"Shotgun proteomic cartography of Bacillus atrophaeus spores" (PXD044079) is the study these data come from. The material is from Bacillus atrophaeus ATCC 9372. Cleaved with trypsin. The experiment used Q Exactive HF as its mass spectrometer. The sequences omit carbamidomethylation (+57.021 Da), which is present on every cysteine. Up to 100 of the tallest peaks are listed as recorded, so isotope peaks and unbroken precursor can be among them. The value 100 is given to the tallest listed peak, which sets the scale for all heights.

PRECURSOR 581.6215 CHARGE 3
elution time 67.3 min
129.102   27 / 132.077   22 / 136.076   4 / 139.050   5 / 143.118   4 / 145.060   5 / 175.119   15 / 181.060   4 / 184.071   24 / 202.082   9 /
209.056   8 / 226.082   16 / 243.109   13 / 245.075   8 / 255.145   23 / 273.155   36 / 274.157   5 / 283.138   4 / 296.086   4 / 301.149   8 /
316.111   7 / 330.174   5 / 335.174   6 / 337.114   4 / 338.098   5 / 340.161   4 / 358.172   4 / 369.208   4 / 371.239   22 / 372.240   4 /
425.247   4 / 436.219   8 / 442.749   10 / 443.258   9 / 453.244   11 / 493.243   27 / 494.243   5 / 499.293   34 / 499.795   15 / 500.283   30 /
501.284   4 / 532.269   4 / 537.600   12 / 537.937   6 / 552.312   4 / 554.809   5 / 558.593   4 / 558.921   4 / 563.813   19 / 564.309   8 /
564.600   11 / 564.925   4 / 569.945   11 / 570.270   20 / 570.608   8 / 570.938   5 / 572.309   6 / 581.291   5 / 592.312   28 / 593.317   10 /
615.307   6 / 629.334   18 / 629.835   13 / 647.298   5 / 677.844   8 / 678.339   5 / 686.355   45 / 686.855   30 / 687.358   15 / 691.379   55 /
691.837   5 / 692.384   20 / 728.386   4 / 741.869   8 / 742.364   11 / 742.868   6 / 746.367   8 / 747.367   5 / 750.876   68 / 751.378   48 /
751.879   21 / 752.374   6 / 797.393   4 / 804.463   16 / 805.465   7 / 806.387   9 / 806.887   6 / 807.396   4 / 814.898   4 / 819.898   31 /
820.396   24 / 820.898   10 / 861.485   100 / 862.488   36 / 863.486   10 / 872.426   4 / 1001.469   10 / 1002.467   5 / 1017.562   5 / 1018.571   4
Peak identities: {"175.119": "y1", "226.082": "b2-NH3", "243.109": "b2", "371.239": "y3", "372.240": "y3 iso1", "442.749": "y7++", "499.293": "y8++", "499.795": "y8++ iso1", "500.283": "y4", "501.284": "y4 iso1", "554.809": "y9-H2O++", "563.813": "y9++", "615.307": "y5", "629.334": "y10++", "629.835": "y10++ iso1", "677.844": "y11-NH3++", "678.339": "y11-NH3++ iso1", "686.355": "y11++", "686.855": "y11++ iso1", "687.358": "y11++ iso2", "728.386": "y6", "741.869": "y12-H2O++", "742.364": "y12-NH3++", "742.868": "y12-NH3++ iso1", "750.876": "y12++", "751.378": "y12++ iso1", "751.879": "y12++ iso2", "752.374": "y12++ iso3", "806.387": "y13-NH3++", "806.887": "y13-NH3++ iso1", "814.898": "y13++"}
Best candidate: NQENMEIRLDEPVR (99%)
Modified residues: none
Elemental formula: C71H119N23O26S
Theoretical neutral mass: 1741.8417 Da
Matched intensity: 39%
Protein match: Endoglucanase (BATR1942_02720, A0ABM5LUB2)
Residues: 136-149
Protein's organism: Bacillus atrophaeus
Measured neutral mass: 1741.843 Da
Probably co-isolated: GSGVGIVVGTGMK (2+), giving b2 145.060, b3 202.082, b4 301.149, y3 335.174, b5 358.172, y4 436.219, y5 493.243, y6 592.312, y7 691.379, y8 804.463, y9 861.485